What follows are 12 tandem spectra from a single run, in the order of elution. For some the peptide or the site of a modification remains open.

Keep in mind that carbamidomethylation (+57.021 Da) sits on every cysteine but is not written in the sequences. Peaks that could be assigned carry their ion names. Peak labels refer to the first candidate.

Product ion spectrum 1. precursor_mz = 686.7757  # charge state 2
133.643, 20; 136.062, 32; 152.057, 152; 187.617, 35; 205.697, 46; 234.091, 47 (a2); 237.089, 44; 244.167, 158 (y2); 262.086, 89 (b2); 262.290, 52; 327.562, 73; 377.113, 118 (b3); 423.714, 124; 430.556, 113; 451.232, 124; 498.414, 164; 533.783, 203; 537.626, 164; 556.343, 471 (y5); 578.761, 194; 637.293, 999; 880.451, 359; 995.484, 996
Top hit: TCDEGSS[+79.9663]PSKPK (prob. 80%); alternatively TCDEGS[+79.9663]SPSKPK (prob. 10%)
The doubt is over which residue is modified.
Precursor neutral mass: 1371.537 Da

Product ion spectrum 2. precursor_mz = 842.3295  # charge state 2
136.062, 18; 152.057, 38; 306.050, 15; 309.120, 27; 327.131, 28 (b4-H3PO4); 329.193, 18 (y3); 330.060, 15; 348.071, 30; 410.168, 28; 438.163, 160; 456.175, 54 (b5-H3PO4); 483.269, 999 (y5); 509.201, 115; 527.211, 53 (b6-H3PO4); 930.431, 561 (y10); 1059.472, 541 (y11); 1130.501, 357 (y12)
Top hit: EAGS[+79.9663]EAESSSADPGPGR (prob. 90%)
Modified residues: phosphorylation on S4
Calculated mass: 1682.6421 Da
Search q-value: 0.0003
Precursor neutral mass: 1682.644 Da

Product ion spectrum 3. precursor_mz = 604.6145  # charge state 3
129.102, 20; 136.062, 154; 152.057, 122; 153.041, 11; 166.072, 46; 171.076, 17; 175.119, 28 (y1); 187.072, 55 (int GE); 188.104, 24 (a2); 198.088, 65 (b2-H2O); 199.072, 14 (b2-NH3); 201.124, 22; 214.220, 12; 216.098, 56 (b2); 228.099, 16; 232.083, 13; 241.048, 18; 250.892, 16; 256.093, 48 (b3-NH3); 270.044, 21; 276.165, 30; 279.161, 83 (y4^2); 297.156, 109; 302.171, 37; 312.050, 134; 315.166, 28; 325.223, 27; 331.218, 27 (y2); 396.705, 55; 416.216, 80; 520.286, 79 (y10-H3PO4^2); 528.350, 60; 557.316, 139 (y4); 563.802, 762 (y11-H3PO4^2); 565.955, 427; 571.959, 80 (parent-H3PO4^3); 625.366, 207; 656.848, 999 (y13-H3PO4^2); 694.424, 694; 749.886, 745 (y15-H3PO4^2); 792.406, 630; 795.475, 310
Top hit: QSGESVSSAALGT[+79.9663]PERR (prob. 65%); alternatively QSGESVSS[+79.9663]AALGTPERR (prob. 25%)
The doubt is over which residue is modified.
Precursor neutral mass: 1810.822 Da

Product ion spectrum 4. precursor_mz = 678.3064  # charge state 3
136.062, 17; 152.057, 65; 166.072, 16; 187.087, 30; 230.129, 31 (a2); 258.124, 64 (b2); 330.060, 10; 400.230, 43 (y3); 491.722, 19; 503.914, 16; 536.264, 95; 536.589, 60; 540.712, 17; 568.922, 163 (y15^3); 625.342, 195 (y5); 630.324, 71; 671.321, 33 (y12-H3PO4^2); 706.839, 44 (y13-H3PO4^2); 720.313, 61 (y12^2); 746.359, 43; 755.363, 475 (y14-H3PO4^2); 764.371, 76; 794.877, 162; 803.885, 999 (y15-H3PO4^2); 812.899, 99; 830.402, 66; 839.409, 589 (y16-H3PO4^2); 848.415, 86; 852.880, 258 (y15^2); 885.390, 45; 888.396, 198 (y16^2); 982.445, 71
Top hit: AWAPPASSMADRS[+79.9663]PQPQR (prob. 65%); alternatively AWAPPAS[+79.9663]SMADRSPQPQR (prob. 15%); alternatively AWAPPASS[+79.9663]MADRSPQPQR (prob. 10%)
The doubt is over which residue is modified.
Precursor neutral mass: 2031.897 Da

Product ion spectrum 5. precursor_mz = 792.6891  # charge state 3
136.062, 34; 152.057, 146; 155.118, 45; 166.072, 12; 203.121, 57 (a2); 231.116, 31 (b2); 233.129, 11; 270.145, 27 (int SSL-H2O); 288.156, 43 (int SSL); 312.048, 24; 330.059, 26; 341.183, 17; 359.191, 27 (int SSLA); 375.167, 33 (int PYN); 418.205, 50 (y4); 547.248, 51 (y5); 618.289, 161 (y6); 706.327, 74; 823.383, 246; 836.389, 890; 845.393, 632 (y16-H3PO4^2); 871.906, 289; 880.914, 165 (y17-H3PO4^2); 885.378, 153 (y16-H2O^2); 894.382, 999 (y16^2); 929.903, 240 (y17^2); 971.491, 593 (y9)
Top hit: VMSSLAPYNSSTS[+79.9663]PQKAEEGGR (prob. 60%); alternatively VMSSLAPYNSS[+79.9663]TSPQKAEEGGR (prob. 15%); alternatively VMSSLAPYNS[+79.9663]STSPQKAEEGGR (prob. 10%)
The doubt is over which residue is modified.
Precursor neutral mass: 2375.045 Da

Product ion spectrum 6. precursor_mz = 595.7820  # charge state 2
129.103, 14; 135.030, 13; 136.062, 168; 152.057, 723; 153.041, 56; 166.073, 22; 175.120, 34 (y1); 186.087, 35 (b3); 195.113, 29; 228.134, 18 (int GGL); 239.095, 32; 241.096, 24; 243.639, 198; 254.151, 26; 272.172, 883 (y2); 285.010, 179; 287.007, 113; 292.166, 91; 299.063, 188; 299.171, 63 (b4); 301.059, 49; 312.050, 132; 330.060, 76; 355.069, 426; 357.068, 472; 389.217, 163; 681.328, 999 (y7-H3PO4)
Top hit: AGGLLGAS[+79.9663]PDPR (prob. 90%)
Modified residues: phosphorylation on S8
Calculated mass: 1189.5493 Da
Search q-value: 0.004
Precursor neutral mass: 1189.549 Da

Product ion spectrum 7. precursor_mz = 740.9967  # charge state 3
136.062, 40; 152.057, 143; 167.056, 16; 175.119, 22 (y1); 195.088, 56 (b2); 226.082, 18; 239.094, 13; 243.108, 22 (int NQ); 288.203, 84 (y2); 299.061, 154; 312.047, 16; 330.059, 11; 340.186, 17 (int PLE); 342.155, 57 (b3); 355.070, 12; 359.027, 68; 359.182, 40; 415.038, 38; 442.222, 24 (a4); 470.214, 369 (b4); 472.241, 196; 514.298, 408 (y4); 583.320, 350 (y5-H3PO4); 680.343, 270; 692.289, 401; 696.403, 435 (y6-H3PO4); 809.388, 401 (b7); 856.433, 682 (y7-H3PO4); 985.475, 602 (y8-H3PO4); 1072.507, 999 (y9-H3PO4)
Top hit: GHFQPLENQSECLS[+79.9663]PELR (prob. 99%)
Modified residues: phosphorylation on S14
Calculated mass: 2219.9671 Da
Precursor neutral mass: 2219.968 Da

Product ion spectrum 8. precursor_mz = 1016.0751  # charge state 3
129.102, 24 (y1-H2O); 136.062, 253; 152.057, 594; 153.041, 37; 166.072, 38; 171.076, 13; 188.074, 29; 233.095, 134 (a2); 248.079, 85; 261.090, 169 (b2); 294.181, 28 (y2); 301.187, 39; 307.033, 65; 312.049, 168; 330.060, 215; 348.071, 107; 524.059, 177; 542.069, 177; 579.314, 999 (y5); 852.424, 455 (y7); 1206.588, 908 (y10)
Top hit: MES[+79.9663]TEENEDRLATSS[+79.9663]PEQSWPSTFK (prob. 20%); alternatively MEST[+79.9663]EENEDRLATSS[+79.9663]PEQSWPSTFK (prob. 10%); alternatively MESTEENEDRLAT[+79.9663]SS[+79.9663]PEQSWPSTFK (prob. 10%); alternatively MESTEENEDRLATS[+79.9663]S[+79.9663]PEQSWPSTFK (prob. 5%)
The doubt is over which residue is modified.
Precursor neutral mass: 3045.203 Da

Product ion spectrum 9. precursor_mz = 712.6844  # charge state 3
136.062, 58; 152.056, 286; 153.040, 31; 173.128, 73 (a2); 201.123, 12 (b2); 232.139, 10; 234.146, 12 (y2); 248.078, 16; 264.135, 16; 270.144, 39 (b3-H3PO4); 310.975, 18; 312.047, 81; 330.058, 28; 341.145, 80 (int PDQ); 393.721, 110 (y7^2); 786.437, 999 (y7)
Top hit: SLS[+79.9663]LGGHVGFDSLPDQLVSK (prob. 40%); alternatively SLSLGGHVGFDS[+79.9663]LPDQLVSK (prob. 15%)
The doubt is over which residue is modified.
Precursor neutral mass: 2135.031 Da

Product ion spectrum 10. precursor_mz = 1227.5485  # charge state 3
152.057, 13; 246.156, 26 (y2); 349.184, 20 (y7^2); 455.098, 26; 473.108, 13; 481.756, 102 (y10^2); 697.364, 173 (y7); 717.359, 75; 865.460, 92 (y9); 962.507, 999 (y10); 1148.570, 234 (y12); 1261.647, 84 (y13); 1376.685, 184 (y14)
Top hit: APEGDDFLS[+79.9663]LHADSDGEGALQVDLGEPPAPPAADAR (prob. 30%); alternatively APEGDDFLSLHADS[+79.9663]DGEGALQVDLGEPPAPPAADAR (prob. 30%)
The doubt is over which residue is modified.
Precursor neutral mass: 3679.624 Da

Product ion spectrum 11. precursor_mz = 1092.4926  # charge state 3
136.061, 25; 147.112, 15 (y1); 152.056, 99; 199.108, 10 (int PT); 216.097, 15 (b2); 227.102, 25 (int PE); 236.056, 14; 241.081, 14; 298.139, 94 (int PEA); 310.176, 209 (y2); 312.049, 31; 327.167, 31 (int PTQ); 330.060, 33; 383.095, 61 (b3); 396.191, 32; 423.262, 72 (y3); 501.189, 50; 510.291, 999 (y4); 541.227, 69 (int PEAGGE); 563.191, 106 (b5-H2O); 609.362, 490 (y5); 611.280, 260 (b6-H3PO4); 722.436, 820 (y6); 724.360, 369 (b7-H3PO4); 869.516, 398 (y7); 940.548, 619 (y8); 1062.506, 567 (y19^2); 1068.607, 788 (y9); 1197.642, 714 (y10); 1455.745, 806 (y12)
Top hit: SQS[+79.9663]PTQLQDSPEAGGEQEEEQAFLVSLYK (prob. 90%)
Modified residues: phosphorylation on S3
Calculated mass: 3274.4555 Da
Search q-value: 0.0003
Precursor neutral mass: 3274.456 Da

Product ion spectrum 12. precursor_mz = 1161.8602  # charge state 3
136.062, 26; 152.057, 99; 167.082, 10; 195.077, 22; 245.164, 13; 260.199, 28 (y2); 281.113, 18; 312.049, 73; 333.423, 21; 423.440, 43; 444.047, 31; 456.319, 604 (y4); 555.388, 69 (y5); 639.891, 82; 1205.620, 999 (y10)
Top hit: LS[+79.9663]PPPGDHDYIYNLDESEGVCDLFDVPVLK (prob. 40%); alternatively LSPPPGDHDYIYNLDES[+79.9663]EGVCDLFDVPVLK (prob. 10%)
The doubt is over which residue is modified.
Precursor neutral mass: 3482.559 Da

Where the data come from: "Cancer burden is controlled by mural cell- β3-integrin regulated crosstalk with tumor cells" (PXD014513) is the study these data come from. The sample was obtained from Mus musculus. Lysis in 8 M urea, dilution to 2 M with HEPES, trypsin digestion, Oasis-HLB desalting, TiO2 phosphopeptide enrichment; LC-MS/MS on Q Exactive Plus. Experimental condition: extract: TiO2 phosphopeptide enrichment. Digest: trypsin. Spectra from Q Exactive Plus.